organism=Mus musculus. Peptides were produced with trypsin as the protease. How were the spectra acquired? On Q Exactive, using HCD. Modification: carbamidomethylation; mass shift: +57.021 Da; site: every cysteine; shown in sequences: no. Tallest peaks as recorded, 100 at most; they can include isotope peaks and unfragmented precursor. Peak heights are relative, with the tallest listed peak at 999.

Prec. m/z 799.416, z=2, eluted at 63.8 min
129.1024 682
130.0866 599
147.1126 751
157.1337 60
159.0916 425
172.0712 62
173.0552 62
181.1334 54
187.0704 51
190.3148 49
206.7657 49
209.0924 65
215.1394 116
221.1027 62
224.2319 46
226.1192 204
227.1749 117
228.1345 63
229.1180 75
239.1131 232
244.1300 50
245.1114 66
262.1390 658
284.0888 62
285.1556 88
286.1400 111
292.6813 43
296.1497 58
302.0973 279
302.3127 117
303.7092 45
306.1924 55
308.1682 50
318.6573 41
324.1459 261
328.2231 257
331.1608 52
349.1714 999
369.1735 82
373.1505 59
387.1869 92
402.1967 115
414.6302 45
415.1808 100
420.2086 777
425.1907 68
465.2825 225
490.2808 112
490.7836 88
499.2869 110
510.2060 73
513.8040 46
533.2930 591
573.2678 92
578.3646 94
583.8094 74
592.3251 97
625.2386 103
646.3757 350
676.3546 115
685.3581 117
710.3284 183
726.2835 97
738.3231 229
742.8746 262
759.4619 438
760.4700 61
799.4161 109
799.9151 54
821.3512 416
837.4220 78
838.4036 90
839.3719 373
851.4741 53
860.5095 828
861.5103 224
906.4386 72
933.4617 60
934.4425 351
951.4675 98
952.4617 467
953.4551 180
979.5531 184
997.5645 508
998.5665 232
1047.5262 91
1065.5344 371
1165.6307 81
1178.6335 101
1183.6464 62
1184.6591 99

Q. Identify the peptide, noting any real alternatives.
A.
1. IN(deam)GEWHTIILASDK (very high, 99%)

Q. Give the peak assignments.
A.
349.1714: y3
860.5095: y8
420.2086: y4
147.1126: y1
129.1024: y1-H2O
262.1390: y2
130.0866: y1-NH3
533.2930: y5
997.5645: y9
952.4617: b8
759.4619: y7
159.0916: immonium W
821.3512: b7-H2O
839.3719: b7
1065.5344: b9
934.4425: b8-H2O
646.3757: y6
302.0973: internal N(deam)GE
742.8746: y13 2+
324.1459: internal WH
328.2231: internal TII
998.5665: y9 iso1
239.1131: internal HT
738.3231: b6
465.2825: internal HTII
861.5103: y8 iso1
979.5531: y9-H2O
710.3284: a6
685.3581: y12 2+
227.1749: internal II
215.1394: internal TI
676.3546: y12-H2O 2+
402.1967: y4-H2O
490.2808: y9-H2O 2+
286.1400: b3
499.2869: y9 2+
799.4161: precursor 2+
415.1808: b4
592.3251: y10 2+
387.1869: a4
1047.5262: b9-H2O
490.7836: y9-H2O 2+ iso1
1165.6307: y10-H2O
229.1180: b2
583.8094: y10-NH3 2+
510.2060: internal GEWH
425.1907: internal WHT
245.1114: y2-NH3
284.0888: internal N(deam)GE-H2O
1183.6464: y10
221.1027: internal HT-H2O
173.0552: internal N(deam)G
760.4700: y7 iso1
373.1505: internal GEW
296.1497: internal WH-CO
799.9151: precursor 2+ iso1
331.1608: y3-H2O
187.0704: internal GE
244.1300: y2-H2O

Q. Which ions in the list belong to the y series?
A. y1, y2, y3, y4, y5, y6, y7, y8, y9, y10, y12 and y13.